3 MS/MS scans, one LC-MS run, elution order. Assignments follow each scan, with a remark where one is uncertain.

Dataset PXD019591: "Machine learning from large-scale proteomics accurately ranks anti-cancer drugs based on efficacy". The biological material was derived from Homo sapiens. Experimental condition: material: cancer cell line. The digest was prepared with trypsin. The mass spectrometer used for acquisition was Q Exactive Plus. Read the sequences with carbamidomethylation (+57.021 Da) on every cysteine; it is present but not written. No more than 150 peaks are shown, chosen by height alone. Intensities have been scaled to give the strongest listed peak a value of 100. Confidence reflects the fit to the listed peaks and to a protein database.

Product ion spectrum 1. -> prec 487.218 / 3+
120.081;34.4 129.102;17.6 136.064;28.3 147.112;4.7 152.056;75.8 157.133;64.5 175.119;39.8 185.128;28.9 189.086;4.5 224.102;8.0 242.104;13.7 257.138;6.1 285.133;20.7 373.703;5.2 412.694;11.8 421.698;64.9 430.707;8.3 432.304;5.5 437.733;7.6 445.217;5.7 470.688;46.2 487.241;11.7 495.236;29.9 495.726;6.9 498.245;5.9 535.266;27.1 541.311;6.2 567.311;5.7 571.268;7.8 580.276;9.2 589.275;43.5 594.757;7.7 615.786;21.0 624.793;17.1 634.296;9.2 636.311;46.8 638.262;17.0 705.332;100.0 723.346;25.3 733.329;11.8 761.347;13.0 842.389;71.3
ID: LASTFHS(ph)TSCLR 0.95
Cleavages seen: 5 of 11
Order not fixed by the main ion series: L1-A2, S3-F5, H6-S7, S9-L11
Fragment ions:
- 120.08: immonium F
- 157.13: a2
- 175.12: y1
- 185.13: b2
- 189.09: int. ST
- 257.14: int. FH-CO
- 285.13: int. FH
- 421.70: y7-H3PO4++
- 470.69: y7++
- 495.24: y8-H3PO4++
- 535.27: y4
- 589.28: y10-H3PO4++
- 624.79: y11-H3PO4++
- 636.31: y5
- 638.26: y10++
- 705.33: y6-H3PO4
- 842.39: y7-H3PO4

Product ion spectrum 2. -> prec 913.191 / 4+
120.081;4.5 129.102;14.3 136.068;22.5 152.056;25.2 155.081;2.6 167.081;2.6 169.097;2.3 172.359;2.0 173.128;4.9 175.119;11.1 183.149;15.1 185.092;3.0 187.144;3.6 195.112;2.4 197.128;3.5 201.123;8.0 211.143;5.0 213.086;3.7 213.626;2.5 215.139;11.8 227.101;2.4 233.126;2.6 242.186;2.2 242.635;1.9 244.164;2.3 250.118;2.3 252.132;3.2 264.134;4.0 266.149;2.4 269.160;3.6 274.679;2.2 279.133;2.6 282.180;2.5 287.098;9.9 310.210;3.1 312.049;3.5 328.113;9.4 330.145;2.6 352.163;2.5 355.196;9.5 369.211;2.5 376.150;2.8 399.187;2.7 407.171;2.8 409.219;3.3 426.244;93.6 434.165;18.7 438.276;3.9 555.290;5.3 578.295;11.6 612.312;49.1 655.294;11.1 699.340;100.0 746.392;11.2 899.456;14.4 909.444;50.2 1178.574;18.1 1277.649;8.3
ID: VASPPS(ph)GPAYPDDVLDYGLKPYSPLASLSGEPPGR 0.40; alternatively VAS(ph)PPSGPAYPDDVLDYGLKPYSPLASLSGEPPGR 0.30; alternatively VASPPSGPAYPDDVLDYGLKPYS(ph)PLASLSGEPPGR 0.10; alternatively another sequence or form 0.20
Fragment ions (best match):
- 155.08: int. GP
- 167.08: int. SP-H2O
- 169.10: int. PA
- 173.13: int. SL-CO
- 175.12: y1
- 183.15: int. PL-CO
- 185.09: int. SP
- 195.11: int. PP
- 201.12: int. SL
- 211.14: int. PL
- 213.09: int. PD
- 213.63: y4++
- 227.10: int. EP
- 242.19: int. LK
- 252.13: int. PPG
- 282.18: int. PLA
- 328.11: int. PDD
- 355.20: b4
- 369.21: int. SPLA
- 376.15: int. YPD
- 409.22: y4-NH3
- 426.24: y4
- 555.29: y5
- 578.30: b7-H3PO4
- 612.31: y6
- 655.29: int. PDDVLD
- 699.34: y7
- 899.46: y9
- 909.44: b10-H3PO4

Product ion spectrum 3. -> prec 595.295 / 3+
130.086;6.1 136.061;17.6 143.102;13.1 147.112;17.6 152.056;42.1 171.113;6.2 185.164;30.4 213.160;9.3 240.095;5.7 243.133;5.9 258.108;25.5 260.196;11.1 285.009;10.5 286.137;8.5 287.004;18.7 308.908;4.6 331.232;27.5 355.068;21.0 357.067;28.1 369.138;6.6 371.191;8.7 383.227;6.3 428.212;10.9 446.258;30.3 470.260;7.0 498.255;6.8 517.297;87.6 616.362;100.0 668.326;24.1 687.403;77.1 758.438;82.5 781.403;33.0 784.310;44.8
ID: VLS(ph)TSTDLEAAVADALK 0.45; alternatively VLSTS(ph)TDLEAAVADALK 0.20; alternatively VLST(ph)STDLEAAVADALK 0.20; alternatively VLSTST(ph)DLEAAVADALK 0.10
Fragment ions (best match):
- 130.09: y1-NH3
- 147.11: y1
- 171.11: int. AV
- 185.16: a2
- 213.16: b2
- 243.13: int. LE
- 258.11: int. ADA
- 260.20: y2
- 286.14: int. VAD
- 331.23: y3
- 371.19: int. EAAV
- 383.23: b4-H3PO4
- 446.26: y4
- 470.26: b5-H3PO4
- 517.30: y5
- 616.36: y6
- 687.40: y7
- 758.44: y8
- 784.31: b7